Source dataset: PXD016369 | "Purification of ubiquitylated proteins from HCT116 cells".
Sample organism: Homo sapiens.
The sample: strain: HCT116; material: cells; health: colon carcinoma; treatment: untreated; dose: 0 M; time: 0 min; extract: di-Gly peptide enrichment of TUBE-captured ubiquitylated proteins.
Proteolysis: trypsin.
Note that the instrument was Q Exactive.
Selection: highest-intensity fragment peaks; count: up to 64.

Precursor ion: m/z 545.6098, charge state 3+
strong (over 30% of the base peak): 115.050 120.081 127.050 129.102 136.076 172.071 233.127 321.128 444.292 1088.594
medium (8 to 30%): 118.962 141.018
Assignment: GGGDPYSDLSK[GG]GVLR
ID confidence: fairly high, 90%
Modified residues: a diglycine remnant of ubiquitin on K11
Monoisotopic mass: 1633.8060 Da
Error: +1.0 ppm
Explained intensity: 50%
Backbone bonds with an ion: 4 of 14
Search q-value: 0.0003
From protein: Metal transporter CNNM3 (CNNM3, Q8NE01)
Location: 296-310
Observed mass: 1633.808 Da
Order not fixed by the main ion series: D4-Y6, S7-K11, G12-R15
What each peak is: 1088.59 [y9+] | 444.29 [y4+] | 115.05 [b2+] | 136.08 [imm. Y] | 172.07 [b3+]